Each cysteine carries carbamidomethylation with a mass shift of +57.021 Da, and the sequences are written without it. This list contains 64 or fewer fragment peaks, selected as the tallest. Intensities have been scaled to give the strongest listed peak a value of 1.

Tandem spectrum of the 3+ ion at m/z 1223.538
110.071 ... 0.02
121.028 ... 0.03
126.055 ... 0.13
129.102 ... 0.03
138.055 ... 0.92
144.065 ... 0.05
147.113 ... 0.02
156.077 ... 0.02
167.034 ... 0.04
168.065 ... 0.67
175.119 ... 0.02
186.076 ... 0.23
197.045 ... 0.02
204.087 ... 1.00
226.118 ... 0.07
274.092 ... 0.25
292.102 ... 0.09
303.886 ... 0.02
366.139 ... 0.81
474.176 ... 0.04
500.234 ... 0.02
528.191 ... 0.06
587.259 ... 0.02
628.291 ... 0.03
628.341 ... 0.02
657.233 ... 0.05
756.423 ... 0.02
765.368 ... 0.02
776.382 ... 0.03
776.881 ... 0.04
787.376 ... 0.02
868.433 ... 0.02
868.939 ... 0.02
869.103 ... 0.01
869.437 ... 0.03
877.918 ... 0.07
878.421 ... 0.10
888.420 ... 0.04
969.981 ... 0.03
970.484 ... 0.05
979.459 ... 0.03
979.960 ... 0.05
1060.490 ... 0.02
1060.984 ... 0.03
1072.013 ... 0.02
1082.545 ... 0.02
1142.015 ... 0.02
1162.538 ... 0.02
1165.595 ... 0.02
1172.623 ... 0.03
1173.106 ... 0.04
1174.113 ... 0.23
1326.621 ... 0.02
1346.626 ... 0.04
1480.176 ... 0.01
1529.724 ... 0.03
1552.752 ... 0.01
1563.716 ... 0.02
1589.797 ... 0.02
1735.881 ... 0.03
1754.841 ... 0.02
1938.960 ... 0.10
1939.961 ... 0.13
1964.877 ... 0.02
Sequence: ALPQPQNVTSLLGCTH, glycosylated (about 1931 Da of glycan, composition uncertain), taking the precursor as the M+2 isotope peak (fairly confident)
Matched peaks:
110.071 ... 0.02 imm(H)
121.028 ... 0.03 unknown
126.055 ... 0.13 unknown
129.102 ... 0.03 unknown
138.055 ... 0.92 ox HexNAc fragment
144.065 ... 0.05 ox HexNAc fragment
147.113 ... 0.02 unknown
156.077 ... 0.02 y(1)
167.034 ... 0.04 unknown
168.065 ... 0.67 ox HexNAc-2H2O
175.119 ... 0.02 unknown
186.076 ... 0.23 ox HexNAc-H2O
197.045 ... 0.02 unknown
204.087 ... 1.00 ox HexNAc
226.118 ... 0.07 int. PQ
274.092 ... 0.25 unknown
292.102 ... 0.09 unknown
303.886 ... 0.02 unknown
366.139 ... 0.81 ox HexHexNAc
474.176 ... 0.04 y(4)
500.234 ... 0.02 unknown
528.191 ... 0.06 ox Hex2HexNAc
587.259 ... 0.02 y(5)
628.291 ... 0.03 unknown
628.341 ... 0.02 unknown
657.233 ... 0.05 unknown
756.423 ... 0.02 unknown
765.368 ... 0.02 unknown
776.382 ... 0.03 y(14)^2+
776.881 ... 0.04 y(14)^2+ isotope
787.376 ... 0.02 y(7)
868.433 ... 0.02 unknown
868.939 ... 0.02 unknown
869.103 ... 0.01 unknown
869.437 ... 0.03 unknown
877.918 ... 0.07 unknown
878.421 ... 0.10 unknown
888.420 ... 0.04 y(8)
969.981 ... 0.03 Y1^2+
970.484 ... 0.05 Y1^2+ isotope
979.459 ... 0.03 unknown
979.960 ... 0.05 unknown
1060.490 ... 0.02 unknown
1060.984 ... 0.03 unknown
1072.013 ... 0.02 unknown
1082.545 ... 0.02 unknown
1142.015 ... 0.02 unknown
1162.538 ... 0.02 unknown
1165.595 ... 0.02 unknown
1172.623 ... 0.03 unknown
1173.106 ... 0.04 unknown
1174.113 ... 0.23 unknown
1326.621 ... 0.02 unknown
1346.626 ... 0.04 unknown
1480.176 ... 0.01 unknown
1529.724 ... 0.03 unknown
1552.752 ... 0.01 unknown
1563.716 ... 0.02 unknown
1589.797 ... 0.02 unknown
1735.881 ... 0.03 Y0
1754.841 ... 0.02 unknown
1938.960 ... 0.10 Y1
1939.961 ... 0.13 Y1 isotope
1964.877 ... 0.02 unknown

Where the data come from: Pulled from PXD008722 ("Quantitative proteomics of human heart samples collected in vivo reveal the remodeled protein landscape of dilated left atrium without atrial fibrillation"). The material is from Homo sapiens. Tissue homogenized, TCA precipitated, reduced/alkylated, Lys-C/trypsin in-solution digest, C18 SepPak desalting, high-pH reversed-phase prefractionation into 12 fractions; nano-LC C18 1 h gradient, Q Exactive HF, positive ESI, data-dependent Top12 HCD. Recorded for this sample: material: right atrium biopsy; clinical group: mitral valve regurgitation; fraction: 11. Digestion of the proteins employed trypsin. Precursor fragmentation: HCD.